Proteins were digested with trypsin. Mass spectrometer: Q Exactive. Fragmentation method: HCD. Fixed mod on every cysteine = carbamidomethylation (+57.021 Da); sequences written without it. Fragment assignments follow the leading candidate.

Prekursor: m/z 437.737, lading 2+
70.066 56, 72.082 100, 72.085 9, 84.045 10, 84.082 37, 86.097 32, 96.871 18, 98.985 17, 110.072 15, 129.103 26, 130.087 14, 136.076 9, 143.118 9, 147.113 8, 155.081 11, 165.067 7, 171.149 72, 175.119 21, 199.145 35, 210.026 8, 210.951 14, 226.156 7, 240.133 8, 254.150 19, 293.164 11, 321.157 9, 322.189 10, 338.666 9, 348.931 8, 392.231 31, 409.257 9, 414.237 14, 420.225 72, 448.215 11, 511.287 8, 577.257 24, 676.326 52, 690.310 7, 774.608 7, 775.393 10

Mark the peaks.
175.12 y1
448.22 y4
577.26 y5
676.33 y6
338.67 y6++
775.39 y7
199.15 b2
171.15 a2
72.08 V immonium
84.05 E-H2O immonium

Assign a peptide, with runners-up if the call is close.
VVVEEGSR
Probability correct: 99%